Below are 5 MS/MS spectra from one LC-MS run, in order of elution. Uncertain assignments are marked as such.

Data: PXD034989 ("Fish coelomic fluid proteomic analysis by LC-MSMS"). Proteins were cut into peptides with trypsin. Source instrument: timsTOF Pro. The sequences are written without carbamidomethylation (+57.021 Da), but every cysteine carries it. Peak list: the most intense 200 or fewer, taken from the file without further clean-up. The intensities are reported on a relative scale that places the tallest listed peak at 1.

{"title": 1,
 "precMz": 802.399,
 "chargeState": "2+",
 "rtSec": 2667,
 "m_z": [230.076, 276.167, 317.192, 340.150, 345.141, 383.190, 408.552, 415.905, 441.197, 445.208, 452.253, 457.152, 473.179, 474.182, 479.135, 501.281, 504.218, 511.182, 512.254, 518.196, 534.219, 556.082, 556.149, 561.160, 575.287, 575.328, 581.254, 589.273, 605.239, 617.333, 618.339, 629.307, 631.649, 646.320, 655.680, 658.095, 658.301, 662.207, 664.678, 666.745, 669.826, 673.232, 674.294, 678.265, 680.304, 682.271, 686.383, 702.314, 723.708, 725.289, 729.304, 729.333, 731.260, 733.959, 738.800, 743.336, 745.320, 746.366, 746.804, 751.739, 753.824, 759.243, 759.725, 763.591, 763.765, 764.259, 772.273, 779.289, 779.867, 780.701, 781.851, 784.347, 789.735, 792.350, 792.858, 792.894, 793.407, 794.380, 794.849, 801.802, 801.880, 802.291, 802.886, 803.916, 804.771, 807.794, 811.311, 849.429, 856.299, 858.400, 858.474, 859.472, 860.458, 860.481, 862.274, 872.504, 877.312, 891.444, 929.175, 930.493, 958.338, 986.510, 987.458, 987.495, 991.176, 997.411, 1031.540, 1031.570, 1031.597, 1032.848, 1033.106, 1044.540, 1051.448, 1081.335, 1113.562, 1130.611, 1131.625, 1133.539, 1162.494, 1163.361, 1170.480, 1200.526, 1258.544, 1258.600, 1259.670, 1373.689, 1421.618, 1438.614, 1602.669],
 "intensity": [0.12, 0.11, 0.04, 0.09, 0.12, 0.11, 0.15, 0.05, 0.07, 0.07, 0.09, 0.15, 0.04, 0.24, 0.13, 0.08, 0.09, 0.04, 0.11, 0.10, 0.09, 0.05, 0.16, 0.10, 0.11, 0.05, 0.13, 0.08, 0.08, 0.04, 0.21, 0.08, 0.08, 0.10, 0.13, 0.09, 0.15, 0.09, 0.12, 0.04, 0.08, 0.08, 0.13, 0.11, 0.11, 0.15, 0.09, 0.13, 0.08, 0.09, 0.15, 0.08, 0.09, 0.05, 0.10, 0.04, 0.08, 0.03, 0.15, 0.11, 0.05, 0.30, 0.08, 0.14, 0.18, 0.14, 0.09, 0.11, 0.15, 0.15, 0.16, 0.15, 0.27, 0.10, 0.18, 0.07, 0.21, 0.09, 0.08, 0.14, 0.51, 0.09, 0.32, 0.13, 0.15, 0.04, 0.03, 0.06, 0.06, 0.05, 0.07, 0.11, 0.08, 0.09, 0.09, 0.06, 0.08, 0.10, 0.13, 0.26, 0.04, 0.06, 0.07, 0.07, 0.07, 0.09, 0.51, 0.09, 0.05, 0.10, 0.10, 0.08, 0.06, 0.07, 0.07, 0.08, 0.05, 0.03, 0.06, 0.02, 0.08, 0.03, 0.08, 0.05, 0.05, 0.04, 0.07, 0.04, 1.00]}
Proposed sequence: SEQEVTALEQNVTR
Confidence: 99%
Fragment matches: 276.167: y2, 345.141: b3, 457.152: b4-NH3, 474.182: b4, 617.333: y5, 674.294: b6, 745.320: b7, 746.366: y6, 793.407: precursor-H2O 2+, 858.400: b8, 859.472: y7, 860.481: y7 13C, 930.493: y8, 987.458: b9, 1031.540: y9, 1130.611: y10, 1259.670: y11

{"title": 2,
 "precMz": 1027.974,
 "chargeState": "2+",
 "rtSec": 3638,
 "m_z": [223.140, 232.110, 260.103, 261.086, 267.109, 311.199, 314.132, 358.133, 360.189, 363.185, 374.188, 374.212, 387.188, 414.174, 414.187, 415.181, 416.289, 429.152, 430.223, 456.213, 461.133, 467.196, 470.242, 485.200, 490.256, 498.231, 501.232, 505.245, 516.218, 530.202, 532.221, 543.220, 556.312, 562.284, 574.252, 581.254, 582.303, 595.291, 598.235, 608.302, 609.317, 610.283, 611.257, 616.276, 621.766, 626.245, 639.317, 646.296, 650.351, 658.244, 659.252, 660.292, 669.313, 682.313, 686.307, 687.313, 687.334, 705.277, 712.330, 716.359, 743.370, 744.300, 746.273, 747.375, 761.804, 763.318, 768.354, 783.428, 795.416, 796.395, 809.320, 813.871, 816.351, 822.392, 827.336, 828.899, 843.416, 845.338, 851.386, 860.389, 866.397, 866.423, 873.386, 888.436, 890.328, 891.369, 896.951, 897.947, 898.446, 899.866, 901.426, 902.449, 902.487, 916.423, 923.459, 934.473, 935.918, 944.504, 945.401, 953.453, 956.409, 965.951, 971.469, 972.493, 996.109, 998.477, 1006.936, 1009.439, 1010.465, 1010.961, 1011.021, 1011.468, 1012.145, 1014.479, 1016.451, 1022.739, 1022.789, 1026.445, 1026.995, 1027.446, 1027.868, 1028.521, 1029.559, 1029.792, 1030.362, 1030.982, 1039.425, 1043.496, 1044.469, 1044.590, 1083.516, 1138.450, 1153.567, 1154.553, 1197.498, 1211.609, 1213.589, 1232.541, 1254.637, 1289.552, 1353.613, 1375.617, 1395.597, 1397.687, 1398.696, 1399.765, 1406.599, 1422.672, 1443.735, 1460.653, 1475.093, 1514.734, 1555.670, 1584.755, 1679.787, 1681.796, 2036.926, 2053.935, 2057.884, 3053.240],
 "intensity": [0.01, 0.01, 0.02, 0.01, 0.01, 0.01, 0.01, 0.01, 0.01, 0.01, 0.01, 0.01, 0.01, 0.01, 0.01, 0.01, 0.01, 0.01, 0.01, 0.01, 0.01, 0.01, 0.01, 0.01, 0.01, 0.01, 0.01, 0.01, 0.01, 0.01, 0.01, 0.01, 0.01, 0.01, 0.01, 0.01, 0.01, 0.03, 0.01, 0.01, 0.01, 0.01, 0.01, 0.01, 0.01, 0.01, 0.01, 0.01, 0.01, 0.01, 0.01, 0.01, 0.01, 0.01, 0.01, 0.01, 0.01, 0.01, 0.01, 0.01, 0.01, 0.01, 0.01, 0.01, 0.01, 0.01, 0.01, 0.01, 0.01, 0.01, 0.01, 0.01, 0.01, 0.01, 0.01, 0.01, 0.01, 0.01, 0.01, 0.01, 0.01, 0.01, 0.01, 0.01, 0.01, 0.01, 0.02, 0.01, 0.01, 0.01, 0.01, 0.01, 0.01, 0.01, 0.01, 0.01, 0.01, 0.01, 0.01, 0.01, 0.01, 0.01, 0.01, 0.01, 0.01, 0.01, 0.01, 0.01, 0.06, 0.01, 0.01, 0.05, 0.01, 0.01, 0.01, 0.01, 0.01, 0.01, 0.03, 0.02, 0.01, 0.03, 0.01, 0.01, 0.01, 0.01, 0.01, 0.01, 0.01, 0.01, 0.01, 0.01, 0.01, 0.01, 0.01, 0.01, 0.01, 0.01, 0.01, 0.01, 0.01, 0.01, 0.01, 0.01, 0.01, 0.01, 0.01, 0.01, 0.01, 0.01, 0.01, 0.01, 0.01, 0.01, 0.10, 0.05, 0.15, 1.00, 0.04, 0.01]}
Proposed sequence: EHFEDSVTVSELSPGMYK
Confidence: 60%
Fragment matches: 267.109: b2, 414.174: b3, 498.231: y4, 543.220: b4, 595.291: y5, 621.766: b11-H2O 2+, 658.244: b5, 682.313: y6, 795.416: y7, 873.386: b16 2+, 945.401: b8, 1044.469: b9, 1211.609: y11, 1397.687: y13, 1398.696: y13 13C, 1460.653: b13

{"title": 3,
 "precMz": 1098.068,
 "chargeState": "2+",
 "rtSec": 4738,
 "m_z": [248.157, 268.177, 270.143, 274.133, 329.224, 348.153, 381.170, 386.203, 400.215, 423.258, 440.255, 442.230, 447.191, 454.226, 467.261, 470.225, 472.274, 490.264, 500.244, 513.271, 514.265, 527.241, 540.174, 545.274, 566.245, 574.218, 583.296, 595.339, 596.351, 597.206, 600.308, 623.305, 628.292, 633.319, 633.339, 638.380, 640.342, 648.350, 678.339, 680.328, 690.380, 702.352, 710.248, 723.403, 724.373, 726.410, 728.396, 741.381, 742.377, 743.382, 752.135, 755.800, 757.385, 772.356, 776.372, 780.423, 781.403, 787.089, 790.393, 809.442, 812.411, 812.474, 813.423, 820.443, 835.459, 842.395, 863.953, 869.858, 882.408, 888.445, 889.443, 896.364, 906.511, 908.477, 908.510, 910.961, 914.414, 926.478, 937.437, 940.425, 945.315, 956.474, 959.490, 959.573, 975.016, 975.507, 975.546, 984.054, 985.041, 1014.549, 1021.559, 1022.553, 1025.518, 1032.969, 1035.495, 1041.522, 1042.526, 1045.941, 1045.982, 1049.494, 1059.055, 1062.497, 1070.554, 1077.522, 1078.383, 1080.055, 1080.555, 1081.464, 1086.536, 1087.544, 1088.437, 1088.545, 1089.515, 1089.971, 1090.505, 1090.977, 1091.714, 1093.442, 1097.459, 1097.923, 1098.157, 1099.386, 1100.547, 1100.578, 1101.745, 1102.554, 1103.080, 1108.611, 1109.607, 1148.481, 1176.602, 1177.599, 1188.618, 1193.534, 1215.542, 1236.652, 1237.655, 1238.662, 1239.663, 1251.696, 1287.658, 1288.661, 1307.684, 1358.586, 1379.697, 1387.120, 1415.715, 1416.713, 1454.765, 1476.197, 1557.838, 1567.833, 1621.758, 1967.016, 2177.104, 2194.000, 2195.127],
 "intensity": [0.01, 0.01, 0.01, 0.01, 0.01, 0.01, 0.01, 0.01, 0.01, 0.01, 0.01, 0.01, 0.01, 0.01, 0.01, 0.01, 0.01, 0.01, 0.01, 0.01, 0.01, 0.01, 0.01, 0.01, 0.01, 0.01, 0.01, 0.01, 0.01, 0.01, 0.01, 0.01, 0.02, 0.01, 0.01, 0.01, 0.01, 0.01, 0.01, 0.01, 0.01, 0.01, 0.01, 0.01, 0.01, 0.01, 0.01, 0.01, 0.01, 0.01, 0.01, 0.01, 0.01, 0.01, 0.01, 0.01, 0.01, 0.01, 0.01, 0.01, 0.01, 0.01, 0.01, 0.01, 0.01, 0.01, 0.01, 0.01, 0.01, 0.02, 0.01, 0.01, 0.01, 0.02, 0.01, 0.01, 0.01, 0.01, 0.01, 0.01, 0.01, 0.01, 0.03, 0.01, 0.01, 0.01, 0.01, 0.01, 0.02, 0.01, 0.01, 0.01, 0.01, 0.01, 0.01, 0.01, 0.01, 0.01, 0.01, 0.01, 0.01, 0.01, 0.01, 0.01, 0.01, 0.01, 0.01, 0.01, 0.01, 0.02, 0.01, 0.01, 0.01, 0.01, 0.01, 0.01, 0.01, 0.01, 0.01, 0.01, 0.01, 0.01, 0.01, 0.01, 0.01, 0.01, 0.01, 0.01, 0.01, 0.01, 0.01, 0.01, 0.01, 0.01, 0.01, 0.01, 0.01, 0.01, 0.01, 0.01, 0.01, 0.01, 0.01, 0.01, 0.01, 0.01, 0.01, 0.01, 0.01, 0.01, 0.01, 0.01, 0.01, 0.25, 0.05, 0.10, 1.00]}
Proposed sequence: IDPGSGTLFAQSLQGQFSITK
Confidence: 90%
Fragment matches: 248.157: y2, 386.203: internal SLQG, 400.215: internal AQSL, 442.230: a5, 470.225: b5, 527.241: b6, 595.339: y5, 628.292: b7, 723.403: y6, 741.381: b8, 780.423: y7, 888.445: b9, 889.443: b9 13C, 908.477: y8, 926.478: y18-H2O 2+, 959.490: b10, 975.016: y19-H2O 2+, 975.507: y19-NH3 2+, 1021.559: y9, 1041.522: y20 2+, 1087.544: b11, 1088.545: b11 13C, 1108.611: y10, 1109.607: y10 13C, 1236.652: y11, 1237.655: y11 13C, 1238.662: y11 13C2, 1239.663: y11 13C3, 1287.658: b13, 1288.661: b13 13C, 1307.684: y12, 1415.715: b14, 1416.713: b14 13C, 1454.765: y13, 1567.833: y14, 1967.016: y19, 2195.127: precursor

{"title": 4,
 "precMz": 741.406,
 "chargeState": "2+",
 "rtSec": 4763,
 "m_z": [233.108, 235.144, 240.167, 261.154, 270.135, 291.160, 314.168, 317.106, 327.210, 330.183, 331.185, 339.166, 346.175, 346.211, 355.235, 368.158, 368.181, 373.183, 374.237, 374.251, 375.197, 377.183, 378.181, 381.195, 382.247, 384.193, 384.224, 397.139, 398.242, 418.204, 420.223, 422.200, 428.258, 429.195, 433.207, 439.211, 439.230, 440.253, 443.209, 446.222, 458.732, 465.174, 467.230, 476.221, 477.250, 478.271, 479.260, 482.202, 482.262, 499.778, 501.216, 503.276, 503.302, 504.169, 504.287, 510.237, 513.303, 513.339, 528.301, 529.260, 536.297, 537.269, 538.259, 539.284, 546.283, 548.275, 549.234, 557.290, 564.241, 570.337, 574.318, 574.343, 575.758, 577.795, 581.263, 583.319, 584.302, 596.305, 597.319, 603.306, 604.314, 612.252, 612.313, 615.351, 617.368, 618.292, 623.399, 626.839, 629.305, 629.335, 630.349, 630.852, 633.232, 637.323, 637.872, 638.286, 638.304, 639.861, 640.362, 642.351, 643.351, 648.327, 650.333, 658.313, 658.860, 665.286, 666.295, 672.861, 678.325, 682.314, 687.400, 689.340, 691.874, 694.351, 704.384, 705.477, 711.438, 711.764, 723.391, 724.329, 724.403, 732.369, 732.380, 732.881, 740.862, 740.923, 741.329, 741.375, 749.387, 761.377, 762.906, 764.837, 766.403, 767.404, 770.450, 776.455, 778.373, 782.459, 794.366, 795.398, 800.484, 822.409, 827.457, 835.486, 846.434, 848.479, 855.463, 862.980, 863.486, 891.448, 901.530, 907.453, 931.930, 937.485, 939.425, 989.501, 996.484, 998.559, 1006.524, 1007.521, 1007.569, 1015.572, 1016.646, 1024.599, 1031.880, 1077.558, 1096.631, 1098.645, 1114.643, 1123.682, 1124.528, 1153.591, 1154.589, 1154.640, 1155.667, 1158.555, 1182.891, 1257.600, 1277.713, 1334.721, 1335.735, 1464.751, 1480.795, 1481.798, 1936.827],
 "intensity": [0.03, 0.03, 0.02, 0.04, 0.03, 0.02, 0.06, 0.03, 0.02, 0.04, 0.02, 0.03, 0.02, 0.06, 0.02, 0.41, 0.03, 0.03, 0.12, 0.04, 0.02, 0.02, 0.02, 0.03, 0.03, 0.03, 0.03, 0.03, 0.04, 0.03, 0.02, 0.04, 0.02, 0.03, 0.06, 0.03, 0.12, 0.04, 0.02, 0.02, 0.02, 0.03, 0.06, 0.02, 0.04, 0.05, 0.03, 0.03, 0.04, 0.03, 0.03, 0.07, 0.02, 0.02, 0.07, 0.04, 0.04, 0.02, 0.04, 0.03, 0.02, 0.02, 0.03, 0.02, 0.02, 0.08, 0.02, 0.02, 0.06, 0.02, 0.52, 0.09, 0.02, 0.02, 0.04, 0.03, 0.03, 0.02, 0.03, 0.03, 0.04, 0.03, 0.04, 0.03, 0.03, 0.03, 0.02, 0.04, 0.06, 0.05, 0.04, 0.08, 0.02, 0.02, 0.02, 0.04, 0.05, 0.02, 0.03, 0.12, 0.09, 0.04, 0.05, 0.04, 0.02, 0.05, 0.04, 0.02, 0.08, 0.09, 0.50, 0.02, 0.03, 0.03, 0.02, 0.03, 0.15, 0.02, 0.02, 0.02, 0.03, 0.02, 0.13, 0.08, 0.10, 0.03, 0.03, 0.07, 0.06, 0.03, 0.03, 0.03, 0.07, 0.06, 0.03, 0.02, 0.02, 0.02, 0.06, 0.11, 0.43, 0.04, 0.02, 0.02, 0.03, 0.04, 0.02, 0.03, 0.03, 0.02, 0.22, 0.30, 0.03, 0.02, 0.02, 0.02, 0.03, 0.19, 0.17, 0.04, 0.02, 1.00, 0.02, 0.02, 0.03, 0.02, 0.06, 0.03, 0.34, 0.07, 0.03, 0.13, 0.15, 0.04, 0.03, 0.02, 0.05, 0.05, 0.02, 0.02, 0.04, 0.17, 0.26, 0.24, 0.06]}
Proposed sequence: FGYVNTLIAEINK
Confidence: 99%
Fragment matches: 261.154: y2, 314.168: internal IAE, 368.158: b3, 374.237: y3, 377.183: internal YVN, 439.230: a4, 467.230: b4, 499.778: y9-NH3 2+, 503.276: y4, 557.290: y5-NH3, 564.241: b5-NH3, 574.318: y5, 581.263: b5, 630.349: y11-H2O 2+, 658.860: y12-H2O 2+, 665.286: b6-NH3, 666.295: b6-NH3 13C, 682.314: b6, 687.400: y6, 767.404: a7, 778.373: b7-NH3, 795.398: b7, 800.484: y7, 891.448: b8-NH3, 901.530: y8, 1015.572: y9, 1096.631: y10-H2O, 1114.643: y10, 1277.713: y11, 1334.721: y12, 1481.798: precursor

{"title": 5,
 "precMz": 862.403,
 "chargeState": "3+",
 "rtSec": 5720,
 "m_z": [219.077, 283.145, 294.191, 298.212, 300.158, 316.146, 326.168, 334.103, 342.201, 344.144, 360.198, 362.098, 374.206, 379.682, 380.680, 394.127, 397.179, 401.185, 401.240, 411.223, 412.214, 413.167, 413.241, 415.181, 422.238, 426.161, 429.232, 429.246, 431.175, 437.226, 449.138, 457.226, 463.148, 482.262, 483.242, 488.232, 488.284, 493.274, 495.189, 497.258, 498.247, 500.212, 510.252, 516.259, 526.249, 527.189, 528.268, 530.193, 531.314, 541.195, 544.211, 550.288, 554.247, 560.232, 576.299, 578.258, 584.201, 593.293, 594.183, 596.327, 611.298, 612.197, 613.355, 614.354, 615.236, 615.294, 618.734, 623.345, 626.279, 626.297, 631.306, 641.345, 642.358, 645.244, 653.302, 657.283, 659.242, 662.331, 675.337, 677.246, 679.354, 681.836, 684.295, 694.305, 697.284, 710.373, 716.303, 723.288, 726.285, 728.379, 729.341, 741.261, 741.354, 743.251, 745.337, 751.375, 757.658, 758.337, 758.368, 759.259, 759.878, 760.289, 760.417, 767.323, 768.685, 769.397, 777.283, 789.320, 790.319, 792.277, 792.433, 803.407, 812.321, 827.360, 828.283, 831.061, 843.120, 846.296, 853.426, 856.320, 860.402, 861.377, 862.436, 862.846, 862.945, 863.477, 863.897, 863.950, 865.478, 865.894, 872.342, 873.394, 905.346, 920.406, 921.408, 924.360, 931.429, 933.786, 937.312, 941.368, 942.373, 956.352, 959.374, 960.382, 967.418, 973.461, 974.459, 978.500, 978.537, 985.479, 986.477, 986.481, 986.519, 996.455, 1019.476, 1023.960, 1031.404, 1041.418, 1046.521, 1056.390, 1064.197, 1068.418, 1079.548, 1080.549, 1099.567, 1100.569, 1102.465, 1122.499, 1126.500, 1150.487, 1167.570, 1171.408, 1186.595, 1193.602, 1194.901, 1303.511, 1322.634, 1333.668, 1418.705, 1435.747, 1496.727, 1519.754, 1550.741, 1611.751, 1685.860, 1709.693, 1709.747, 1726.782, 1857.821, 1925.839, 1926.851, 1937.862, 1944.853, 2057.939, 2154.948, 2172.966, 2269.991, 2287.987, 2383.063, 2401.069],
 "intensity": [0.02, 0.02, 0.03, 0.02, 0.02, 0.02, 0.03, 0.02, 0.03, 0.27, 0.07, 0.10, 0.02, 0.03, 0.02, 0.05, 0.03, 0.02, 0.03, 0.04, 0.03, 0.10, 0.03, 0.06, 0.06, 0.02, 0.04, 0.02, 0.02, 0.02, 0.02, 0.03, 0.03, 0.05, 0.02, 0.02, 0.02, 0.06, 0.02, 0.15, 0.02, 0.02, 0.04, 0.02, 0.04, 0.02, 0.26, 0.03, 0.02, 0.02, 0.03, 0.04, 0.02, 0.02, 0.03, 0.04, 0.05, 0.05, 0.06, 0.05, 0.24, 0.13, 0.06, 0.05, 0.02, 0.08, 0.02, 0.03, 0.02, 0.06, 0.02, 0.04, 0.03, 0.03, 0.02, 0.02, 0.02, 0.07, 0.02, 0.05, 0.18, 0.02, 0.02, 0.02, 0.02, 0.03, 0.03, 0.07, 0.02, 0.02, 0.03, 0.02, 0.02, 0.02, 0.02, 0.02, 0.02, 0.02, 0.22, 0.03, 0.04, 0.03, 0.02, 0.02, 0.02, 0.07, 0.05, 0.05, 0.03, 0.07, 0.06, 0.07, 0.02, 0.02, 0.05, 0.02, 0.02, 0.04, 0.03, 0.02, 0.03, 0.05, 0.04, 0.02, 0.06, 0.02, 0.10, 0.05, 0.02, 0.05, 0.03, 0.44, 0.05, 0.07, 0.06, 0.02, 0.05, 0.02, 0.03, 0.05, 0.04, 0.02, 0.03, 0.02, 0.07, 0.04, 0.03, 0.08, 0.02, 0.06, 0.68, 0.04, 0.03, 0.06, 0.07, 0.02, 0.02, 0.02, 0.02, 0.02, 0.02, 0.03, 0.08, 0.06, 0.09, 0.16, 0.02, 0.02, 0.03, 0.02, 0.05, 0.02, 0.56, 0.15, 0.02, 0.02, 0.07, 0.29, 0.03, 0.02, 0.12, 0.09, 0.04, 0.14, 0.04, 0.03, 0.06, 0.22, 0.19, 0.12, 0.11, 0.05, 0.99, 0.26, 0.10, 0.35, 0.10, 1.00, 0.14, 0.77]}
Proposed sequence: AILDDLSMDDYFSIIDFNHNAR
Confidence: 99%
Fragment matches: 298.212: b3, 334.103: internal SMD, 342.201: internal ILD, 344.144: internal LDD, 360.198: y3, 362.098: internal MDD, 379.682: y6 2+, 394.127: internal DDY, 413.241: b4, 429.232: internal SIID, 431.175: internal DDLS, 457.226: internal ILDD, 497.258: y4, 510.252: b5-H2O, 528.268: b5, 541.195: internal DDYF, 550.288: y9 2+, 611.298: y5, 613.355: a6, 614.354: a6 13C, 623.345: b6-H2O, 641.345: b6, 710.373: b7-H2O, 728.379: b7, 758.368: y6, 873.394: y7, 920.406: y15-H2O 2+, 986.477: y8, 1099.567: y9, 1186.595: y10, 1333.668: y11, 1496.727: y12, 1611.751: y13, 1709.747: y14-NH3, 1726.782: y14, 1857.821: y15, 1944.853: y16, 2057.939: y17, 2154.948: y18-H2O, 2172.966: y18, 2269.991: y19-H2O, 2287.987: y19, 2383.063: y20-H2O, 2401.069: y20